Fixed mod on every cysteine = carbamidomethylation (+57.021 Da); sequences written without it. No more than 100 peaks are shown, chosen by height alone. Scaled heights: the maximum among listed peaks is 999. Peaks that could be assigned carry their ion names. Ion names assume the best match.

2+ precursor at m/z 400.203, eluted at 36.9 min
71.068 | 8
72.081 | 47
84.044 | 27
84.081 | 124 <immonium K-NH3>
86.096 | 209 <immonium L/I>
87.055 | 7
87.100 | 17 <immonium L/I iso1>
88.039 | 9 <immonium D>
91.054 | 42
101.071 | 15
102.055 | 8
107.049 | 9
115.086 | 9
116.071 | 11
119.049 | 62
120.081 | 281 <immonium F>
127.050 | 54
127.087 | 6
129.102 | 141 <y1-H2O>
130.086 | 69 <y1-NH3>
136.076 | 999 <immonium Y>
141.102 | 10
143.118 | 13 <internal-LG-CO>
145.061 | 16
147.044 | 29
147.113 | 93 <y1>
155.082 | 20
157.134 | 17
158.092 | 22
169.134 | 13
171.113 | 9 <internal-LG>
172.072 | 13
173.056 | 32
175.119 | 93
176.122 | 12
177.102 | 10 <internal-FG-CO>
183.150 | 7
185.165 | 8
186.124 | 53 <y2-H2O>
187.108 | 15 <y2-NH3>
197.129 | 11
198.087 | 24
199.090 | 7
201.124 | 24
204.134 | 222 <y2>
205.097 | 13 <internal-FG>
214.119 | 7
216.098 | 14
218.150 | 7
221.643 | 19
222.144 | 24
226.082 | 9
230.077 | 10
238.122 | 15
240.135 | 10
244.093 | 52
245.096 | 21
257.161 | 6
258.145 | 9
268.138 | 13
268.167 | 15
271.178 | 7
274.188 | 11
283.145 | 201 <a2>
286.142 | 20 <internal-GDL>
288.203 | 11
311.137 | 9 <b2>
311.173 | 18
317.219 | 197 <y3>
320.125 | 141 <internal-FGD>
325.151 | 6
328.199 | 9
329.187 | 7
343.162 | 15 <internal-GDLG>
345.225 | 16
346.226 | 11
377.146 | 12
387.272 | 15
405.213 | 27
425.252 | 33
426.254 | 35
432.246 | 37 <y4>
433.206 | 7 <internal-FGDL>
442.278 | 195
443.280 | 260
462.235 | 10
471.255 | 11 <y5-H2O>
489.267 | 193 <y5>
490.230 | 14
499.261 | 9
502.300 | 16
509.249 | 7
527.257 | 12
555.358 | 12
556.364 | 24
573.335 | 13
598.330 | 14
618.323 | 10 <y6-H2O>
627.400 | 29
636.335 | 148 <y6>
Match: YFGDLGK (confidence 0.99)
PTMs: none; Formula: C38H54N8O11; Calculated monoisotopic mass: 798.3912 Da; Cleavages seen: 6 of 6; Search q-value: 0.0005; Taxon: Pisum sativum; Order taken from the database: none
Likely co-fragmented peptide: GDALPGLR/2 at m/z 399.73, with b2 173.056, y1 175.119, b3 244.093, y2 288.203, y3 345.225, y4 442.278, y5 555.358

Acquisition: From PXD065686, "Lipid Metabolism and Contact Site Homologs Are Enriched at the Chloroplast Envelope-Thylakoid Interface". The biological material was derived from Lathyrus oleraceus. Conditions of this sample: material: chloroplast membrane fraction; extract: sucrose gradient membrane fraction, in-gel tryptic digest. The enzyme used for digestion was trypsin. Instrument | Orbitrap Eclipse.